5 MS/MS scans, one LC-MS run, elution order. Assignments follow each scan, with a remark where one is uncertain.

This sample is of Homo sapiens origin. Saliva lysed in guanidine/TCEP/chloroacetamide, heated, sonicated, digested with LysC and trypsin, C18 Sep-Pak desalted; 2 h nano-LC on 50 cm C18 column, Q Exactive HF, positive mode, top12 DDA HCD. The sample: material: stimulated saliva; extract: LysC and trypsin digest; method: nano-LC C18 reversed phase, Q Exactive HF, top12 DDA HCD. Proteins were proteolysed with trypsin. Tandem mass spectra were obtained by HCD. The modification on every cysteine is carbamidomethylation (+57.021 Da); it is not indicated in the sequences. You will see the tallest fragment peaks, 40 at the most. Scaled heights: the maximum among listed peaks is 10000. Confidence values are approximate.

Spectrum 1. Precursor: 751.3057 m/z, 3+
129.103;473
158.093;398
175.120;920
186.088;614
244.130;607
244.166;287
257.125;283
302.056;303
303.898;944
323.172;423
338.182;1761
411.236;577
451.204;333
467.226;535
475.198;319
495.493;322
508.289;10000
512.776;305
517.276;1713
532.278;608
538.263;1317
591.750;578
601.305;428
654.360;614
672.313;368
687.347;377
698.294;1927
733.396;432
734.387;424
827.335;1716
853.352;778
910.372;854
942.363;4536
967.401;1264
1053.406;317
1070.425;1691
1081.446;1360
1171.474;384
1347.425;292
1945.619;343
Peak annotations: a2 = 158.093; y1 = 175.120; b2 = 186.088; b3 = 257.125; y2 = 338.182; b5 = 451.204; y3 = 467.226; b13-H2O^2 = 475.198; y4 = 538.263; b15^2 = 591.750; y5 = 698.294; y6 = 827.335; b11 = 853.352; b12 = 910.372; y7 = 942.363; b13 = 967.401; y8-NH3 = 1053.406; y8 = 1070.425; b14 = 1081.446; y9 = 1171.474
Sequence: NAAGHGSSGGGGGNTQDECAEYR, 99%
Monoisotopic mass: 2250.8944 Da; Precursor error: +0.4 ppm; Matched intensity: 52%; Observed mass: 2250.895 Da

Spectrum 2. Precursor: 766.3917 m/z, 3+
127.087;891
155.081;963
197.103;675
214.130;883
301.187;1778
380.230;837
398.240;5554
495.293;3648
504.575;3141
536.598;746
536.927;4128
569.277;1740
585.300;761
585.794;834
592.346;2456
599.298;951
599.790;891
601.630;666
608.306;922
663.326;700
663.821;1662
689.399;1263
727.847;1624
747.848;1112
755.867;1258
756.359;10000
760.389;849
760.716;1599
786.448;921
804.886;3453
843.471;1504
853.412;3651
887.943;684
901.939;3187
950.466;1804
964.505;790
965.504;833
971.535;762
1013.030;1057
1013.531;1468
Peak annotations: GP-CO internal = 127.087; GP internal = 155.081; b2-NH3 = 197.103; b2 = 214.130; y3 = 301.187; y4-H2O = 380.230; y4 = 398.240; y5 = 495.293; y6 = 592.346; b12^2 = 599.790; b13^2 = 663.821; y7 = 689.399; b14^2 = 727.847; b15-NH3^2 = 747.848; b15^2 = 756.359; parent-H2O^3 = 760.389; parent-NH3^3 = 760.716; y8 = 786.448; b16^2 = 804.886; y9 = 843.471; b17^2 = 853.412; b18^2 = 901.939; b19^2 = 950.466; y10 = 971.535
Sequence: GRPQ[Deamidated]GPPQQGGHQQGPPPPPPGK, 25% or GRPQGPPQ[Deamidated]QGGHQQGPPPPPPGK, 25% or GRPQGPPQQGGHQ[Deamidated]QGPPPPPPGK, 20% or GRPQGPPQQ[Deamidated]GGHQQGPPPPPPGK, 20%
The peaks do not settle the modification site.
Observed mass: 2296.153 Da

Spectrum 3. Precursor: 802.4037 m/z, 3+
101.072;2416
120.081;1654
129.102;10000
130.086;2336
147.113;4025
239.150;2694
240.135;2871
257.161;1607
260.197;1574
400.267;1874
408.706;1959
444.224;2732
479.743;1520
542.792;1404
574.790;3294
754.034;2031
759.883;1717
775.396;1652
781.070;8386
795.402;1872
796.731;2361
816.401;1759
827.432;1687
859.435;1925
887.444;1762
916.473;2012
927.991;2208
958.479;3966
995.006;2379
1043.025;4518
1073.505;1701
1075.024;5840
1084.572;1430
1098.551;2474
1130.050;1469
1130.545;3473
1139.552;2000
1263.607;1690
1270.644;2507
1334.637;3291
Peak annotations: immonium Q = 101.072; b2-H2O^2 = 120.081; y1-H2O = 129.102; y1-NH3 = 130.086; y1 = 147.113; b2-H2O = 239.150; b2-NH3 = 240.135; b2 = 257.161; y2 = 260.197; b7^2 = 408.706; b8^2 = 444.224; b9^2 = 479.743; y10-CH4SO^2 = 542.792; y10^2 = 574.790; y14^2 = 759.883; parent-CH4SO^3 = 781.070; y15^2 = 795.402; parent-NH3^3 = 796.731; b7 = 816.401; y16-CH4SO^2 = 827.432; y16^2 = 859.435; b8 = 887.444; b9 = 958.479; y19^2 = 995.006; y20-CH4SO^2 = 1043.025; b20^2 = 1073.505; y20^2 = 1075.024; y10-CH4SO = 1084.572; b21^2 = 1130.050; b21^2+i = 1130.545; y11 = 1263.607; y12-CH4SO = 1270.644; y12 = 1334.637
Sequence: KQCASLQAAIADAEQRGEM[Oxidation]ALK, 99%
Monoisotopic mass: 2404.1839 Da; Precursor error: +2.2 ppm; Matched intensity: 87%; Observed mass: 2404.189 Da

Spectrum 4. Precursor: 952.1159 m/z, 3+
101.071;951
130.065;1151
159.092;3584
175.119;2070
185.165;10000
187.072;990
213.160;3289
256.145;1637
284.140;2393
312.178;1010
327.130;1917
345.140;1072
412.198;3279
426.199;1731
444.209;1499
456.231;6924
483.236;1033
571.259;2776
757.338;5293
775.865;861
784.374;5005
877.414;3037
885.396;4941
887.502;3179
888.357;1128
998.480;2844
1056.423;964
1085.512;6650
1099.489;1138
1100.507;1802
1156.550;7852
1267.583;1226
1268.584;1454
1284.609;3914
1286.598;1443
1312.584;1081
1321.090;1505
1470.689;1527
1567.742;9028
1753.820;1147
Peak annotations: immonium Q = 101.071; immonium W = 159.092; y1 = 175.119; a2 = 185.165; EG internal = 187.072; b2 = 213.160; WP-CO internal = 256.145; WP internal = 284.140; y2 = 312.178; GGTE internal = 345.140; PWQ internal = 412.198; y4 = 456.231; PWQA internal = 483.236; y5 = 571.259; y6 = 757.338; y13-NH3^2 = 775.865; y13^2 = 784.374; y14^2 = 877.414; y7 = 885.396; y8 = 998.480; y9 = 1085.512; y18^2 = 1099.489; b11 = 1100.507; y10 = 1156.550; y11-NH3 = 1267.583; b12-H2O = 1268.584; y11 = 1284.609; b12 = 1286.598; y23-NH3^2 = 1312.584; y23^2 = 1321.090; y12 = 1470.689; y13 = 1567.742; y14 = 1753.820
Sequence: IVGGTEVEEGEWPWQASLQWDGSHR isolated at M+1, 90%
Monoisotopic mass: 2852.3154 Da; Matched intensity: 90%; Observed mass: 2853.326 Da (M+1 peak)

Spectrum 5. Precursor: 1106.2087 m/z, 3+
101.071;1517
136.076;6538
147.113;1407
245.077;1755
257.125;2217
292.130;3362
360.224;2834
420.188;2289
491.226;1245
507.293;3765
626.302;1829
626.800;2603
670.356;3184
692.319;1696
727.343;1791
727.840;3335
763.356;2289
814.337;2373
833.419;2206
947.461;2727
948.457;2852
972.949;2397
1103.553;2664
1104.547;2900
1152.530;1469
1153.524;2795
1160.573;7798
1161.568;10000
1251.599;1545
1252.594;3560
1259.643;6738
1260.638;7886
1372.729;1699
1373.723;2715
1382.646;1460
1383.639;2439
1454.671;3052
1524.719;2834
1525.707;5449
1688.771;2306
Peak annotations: immonium Q = 101.071; immonium Y = 136.076; y1 = 147.113; b2 = 245.077; QQ internal = 257.125; YQ internal = 292.130; y3 = 360.224; YQQ internal = 420.188; AYQQ internal = 491.226; y4 = 507.293; b10^2 = 626.800; y5 = 670.356; b11^2 = 692.319; b12^2 = 727.840; b13^2 = 763.356; b6 = 814.337; y6 = 833.419; y7 = 947.461; y7+i = 948.457; b16^2 = 972.949; y9 = 1103.553; y9+i = 1104.547; b9 = 1153.524; y10 = 1160.573; y10+i = 1161.568; b10 = 1252.594; y11 = 1259.643; y11+i = 1260.638; y12 = 1372.729; y24^2 = 1373.723; b11 = 1383.639; b12 = 1454.671; b13 = 1525.707; b14 = 1688.771
Sequence: DEYYSRPLQ[Deamidated]VMAAYQQIVGGVNYYFNVK, 99%
Monoisotopic mass: 3315.5911 Da; Precursor error: +4.0 ppm; Matched intensity: 91%; Observed mass: 3315.604 Da